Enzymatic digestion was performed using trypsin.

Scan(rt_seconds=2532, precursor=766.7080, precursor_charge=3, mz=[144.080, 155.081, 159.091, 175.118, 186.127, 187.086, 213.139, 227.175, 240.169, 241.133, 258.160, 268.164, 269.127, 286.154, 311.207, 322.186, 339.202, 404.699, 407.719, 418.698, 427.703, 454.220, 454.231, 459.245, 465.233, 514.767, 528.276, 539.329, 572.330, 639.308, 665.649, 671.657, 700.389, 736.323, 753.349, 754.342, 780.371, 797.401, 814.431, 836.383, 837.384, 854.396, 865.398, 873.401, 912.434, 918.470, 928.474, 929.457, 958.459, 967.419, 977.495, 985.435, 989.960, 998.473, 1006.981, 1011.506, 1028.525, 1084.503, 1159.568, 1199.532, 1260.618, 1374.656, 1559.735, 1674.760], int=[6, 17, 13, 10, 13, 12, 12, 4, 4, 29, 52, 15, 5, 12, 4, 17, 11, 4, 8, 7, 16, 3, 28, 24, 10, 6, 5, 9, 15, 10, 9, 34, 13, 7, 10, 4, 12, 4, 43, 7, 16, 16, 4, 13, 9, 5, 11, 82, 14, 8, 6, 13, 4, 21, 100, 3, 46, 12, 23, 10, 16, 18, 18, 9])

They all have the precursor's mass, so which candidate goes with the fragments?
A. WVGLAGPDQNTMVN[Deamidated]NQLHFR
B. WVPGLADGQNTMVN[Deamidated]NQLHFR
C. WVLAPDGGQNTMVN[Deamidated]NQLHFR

B. Compare the matched b and y ions: 16 for A, 21 for B and 18 for C.

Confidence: firm, 99%
Peak annotations: 175.118 is y1, 322.186 is y2, 459.245 is y3, 572.330 is y4, 700.389 is y5, 814.431 is y6, 407.719 is y6++, 929.457 is y7, 465.233 is y7++, 1028.525 is y8, 514.767 is y8++, 1159.568 is y9, 1260.618 is y10, 1374.656 is y11, 1559.735 is y13, 780.371 is y13++, 1674.760 is y14, 873.401 is y15++, 958.459 is y17++, 639.308 is y17+++, 1006.981 is y18++, 671.657 is y18+++, 286.154 is b2, 797.401 is y6-NH3, 912.434 is y7-NH3, 1011.506 is y8-NH3, 998.473 is y18-NH3++, 258.160 is a2, 155.081 is internal PG, 268.164 is internal PGL, 339.202 is internal PGLA, 454.231 is internal PGLAD, 159.091 is immonium W